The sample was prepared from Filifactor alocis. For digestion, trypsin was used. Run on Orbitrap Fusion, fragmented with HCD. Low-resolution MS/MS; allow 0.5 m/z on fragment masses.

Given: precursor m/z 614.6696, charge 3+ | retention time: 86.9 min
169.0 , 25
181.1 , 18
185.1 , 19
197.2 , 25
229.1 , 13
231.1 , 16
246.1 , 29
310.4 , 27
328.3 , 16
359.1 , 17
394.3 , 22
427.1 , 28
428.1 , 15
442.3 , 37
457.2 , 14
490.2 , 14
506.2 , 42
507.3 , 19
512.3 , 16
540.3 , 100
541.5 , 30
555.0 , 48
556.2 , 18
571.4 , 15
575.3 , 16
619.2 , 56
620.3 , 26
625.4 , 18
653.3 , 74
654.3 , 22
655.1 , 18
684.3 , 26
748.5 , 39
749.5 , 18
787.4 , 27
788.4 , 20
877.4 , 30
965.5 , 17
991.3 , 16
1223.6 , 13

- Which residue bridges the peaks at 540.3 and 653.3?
  A gap of 113.0 fits leucine or isoleucine (L/I), residue mass 113.1.

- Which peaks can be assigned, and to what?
  y2-NH3 (229.1) | y2 (246.1) | y5²⁺ or b3 (310.4) | y3 (359.1) | y4 (506.2) | y4 isotope (507.3) | a5 (512.3) | b5 (540.3) | b5 isotope (541.5) | y5 (619.2) | y5 isotope (620.3) | a6 (625.4) | b6 (653.3) | b6 isotope (654.3) | y6 (748.5) | y6 isotope (749.5) | y7 (877.4) | b9 (965.5) | y8 (991.3) | b11 (1223.6)

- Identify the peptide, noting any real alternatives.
  - IPVMVIPTNEELM[Oxidation]IAR (secure, 99%)

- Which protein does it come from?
  Acetate kinase (ackA, D6GU68), residues 375 to 390.

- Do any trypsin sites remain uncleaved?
  It has none.